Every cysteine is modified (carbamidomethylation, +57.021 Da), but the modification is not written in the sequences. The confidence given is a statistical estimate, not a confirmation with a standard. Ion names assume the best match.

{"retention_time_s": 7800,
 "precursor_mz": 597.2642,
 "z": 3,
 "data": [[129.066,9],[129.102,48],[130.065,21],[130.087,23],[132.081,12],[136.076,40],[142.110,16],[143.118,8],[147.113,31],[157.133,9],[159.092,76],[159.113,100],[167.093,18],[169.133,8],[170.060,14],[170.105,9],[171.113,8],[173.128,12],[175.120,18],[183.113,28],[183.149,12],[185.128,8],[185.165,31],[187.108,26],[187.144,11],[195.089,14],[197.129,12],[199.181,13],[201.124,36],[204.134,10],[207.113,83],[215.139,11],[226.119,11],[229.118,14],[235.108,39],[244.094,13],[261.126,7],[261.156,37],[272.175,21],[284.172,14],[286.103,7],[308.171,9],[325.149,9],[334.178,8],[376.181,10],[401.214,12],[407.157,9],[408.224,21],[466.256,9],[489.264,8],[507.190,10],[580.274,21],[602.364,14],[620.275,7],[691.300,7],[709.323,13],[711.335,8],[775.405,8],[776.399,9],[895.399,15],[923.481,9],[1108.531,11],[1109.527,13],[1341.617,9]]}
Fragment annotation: 147.113 y1 +K, 204.134 y2 +G, 261.156 y3 +G, 408.224 y4 +F, 580.274 y6 +GD, 709.323 y7 +E, 229.118 b2 +EV, 129.102 y1-H2O, 130.087 y1-NH3, 187.108 y2-NH3, 691.300 y7-H2O, 325.149 b3-H2O, 201.124 a2, 407.157 internal NEY, 136.076 immonium Y, 159.092 immonium W
Hits:
* EVNEYLM[Oxidation]WEGDFGGK	99%
Modifications: oxidation on M7 | Molecular formula: C80H112N18O27S | Precursor mass error: +2.4 ppm | Explained intensity: 36% | Backbone bonds with an ion: 7 of 14 | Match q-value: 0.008 | Source protein: Probable elongation factor 1-gamma (eef-1G, P54412) | Location: 375-389 | Protein's organism: Caenorhabditis elegans

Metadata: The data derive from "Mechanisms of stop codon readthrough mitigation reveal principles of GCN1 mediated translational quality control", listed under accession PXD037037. Organisms in this study: Caenorhabditis elegans and Homo sapiens. The digesting enzyme was trypsin. Fragmentation was carried out by HCD, with Q Exactive HF as the instrument.